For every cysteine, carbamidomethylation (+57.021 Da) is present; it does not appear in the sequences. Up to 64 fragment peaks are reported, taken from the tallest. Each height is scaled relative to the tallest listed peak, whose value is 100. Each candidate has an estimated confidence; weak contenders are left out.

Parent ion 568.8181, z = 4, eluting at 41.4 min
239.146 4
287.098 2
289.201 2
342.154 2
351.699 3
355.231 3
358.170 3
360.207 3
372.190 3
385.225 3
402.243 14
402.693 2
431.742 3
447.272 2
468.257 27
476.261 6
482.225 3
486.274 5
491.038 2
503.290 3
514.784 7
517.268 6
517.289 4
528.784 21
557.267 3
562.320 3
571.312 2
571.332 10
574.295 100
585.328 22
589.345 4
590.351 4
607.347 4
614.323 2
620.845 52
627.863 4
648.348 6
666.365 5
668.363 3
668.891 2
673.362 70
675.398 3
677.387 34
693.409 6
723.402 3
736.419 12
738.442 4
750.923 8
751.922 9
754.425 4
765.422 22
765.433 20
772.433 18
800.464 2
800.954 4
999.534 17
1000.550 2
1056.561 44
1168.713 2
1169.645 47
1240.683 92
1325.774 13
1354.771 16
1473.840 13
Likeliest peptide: VRPDPTVPHGLALFVVGDNLR
Probability correct: 0.99
Alternatives: none
Modified residues: none; Formula: C103H166N30O28; From protein: Aspartate-semialdehyde dehydrogenase (asd, A0A0H3CDS9); Protein positions: 311-331; Species: Caulobacter vibrioides; Residues whose order the peaks leave open: V1-D4, P5-T6, N19-R21
Peaks accounted for:
239.146 4 b2-NH3
287.098 2 int(GDN)
289.201 2 none
342.154 2 none
351.699 3 none
355.231 3 none
358.170 3 none
360.207 3 none
372.190 3 none
385.225 3 y3-NH3
402.243 14 y3
402.693 2 none
431.742 3 b8^2+
447.272 2 none
468.257 27 b4
476.261 6 int(PHGLA)
482.225 3 none
486.274 5 none
491.038 2 none
503.290 3 y14^3+
514.784 7 none
517.268 6 y4
517.289 4 none
528.784 21 b10^2+
557.267 3 y5-NH3
562.320 3 none
571.312 2 none
571.332 10 none
574.295 100 y5
585.328 22 b11^2+
589.345 4 int(PHGLAL)
590.351 4 none
607.347 4 none
614.323 2 none
620.845 52 b12^2+
627.863 4 none
648.348 6 b6-H2O
666.365 5 b6
668.363 3 none
668.891 2 none
673.362 70 y6
675.398 3 none
677.387 34 b13^2+
693.409 6 none
723.402 3 none
736.419 12 none
738.442 4 none
750.923 8 b14^2+
751.922 9 none
754.425 4 y14^2+
765.422 22 b7
765.433 20 none
772.433 18 y7
800.464 2 b15^2+
800.954 4 none
999.534 17 b9
1000.550 2 y19-NH3^2+
1056.561 44 b10
1168.713 2 none
1169.645 47 b11
1240.683 92 b12
1325.774 13 none
1354.771 16 none
1473.840 13 none

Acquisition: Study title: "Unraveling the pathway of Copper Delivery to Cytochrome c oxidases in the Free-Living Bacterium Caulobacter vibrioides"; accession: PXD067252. Material from Caulobacter vibrioides NA1000 was analysed. Protein digestion was performed with trypsin. Mass spectrometer used: timsTOF Pro.